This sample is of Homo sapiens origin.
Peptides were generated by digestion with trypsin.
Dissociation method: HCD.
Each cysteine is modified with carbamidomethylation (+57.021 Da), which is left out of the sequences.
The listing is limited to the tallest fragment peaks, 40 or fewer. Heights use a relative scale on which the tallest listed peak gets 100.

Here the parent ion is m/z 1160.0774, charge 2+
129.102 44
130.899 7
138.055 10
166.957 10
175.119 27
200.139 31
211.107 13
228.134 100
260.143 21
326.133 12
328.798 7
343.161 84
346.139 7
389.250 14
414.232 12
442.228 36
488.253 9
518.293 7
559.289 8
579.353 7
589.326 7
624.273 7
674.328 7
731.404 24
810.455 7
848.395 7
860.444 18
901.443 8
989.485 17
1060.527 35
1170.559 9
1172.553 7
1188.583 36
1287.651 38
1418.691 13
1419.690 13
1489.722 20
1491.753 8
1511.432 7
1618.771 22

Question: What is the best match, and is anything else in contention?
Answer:
- NLDVMKEAMVQAEEAAAEITR 0.99

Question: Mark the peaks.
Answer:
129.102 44 unknown
130.899 7 unknown
138.055 10 unknown
166.957 10 unknown
175.119 27 y1+
200.139 31 a2+
211.107 13 b2-NH3+
228.134 100 b2+
260.143 21 internal MK
326.133 12 b3-NH3+
328.798 7 unknown
343.161 84 b3+
346.139 7 unknown
389.250 14 y3+
414.232 12 a4+
442.228 36 b4+
488.253 9 internal VMKE
518.293 7 y4+
559.289 8 unknown
579.353 7 unknown
589.326 7 y5+
624.273 7 unknown
674.328 7 unknown
731.404 24 y7+
810.455 7 unknown
848.395 7 unknown
860.444 18 y8+
901.443 8 b8+
989.485 17 y9+
1060.527 35 y10+
1170.559 9 unknown
1172.553 7 unknown
1188.583 36 y11+
1287.651 38 y12+
1418.691 13 y13+
1419.690 13 y13+ M+1
1489.722 20 y14+
1491.753 8 unknown
1511.432 7 unknown
1618.771 22 y15+

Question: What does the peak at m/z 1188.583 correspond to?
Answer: m/z 1188.583 represents y11+, namely the last 11 residues (QAEEAAAEITR), charge 1+.

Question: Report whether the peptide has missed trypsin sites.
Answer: 1 missed: after K6.

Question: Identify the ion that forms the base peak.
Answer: m/z 228.134 is labelled b2+, which refers to the first 2 residues (NL), charge 1+.

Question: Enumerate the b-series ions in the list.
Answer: b2, b3, b4 and b8.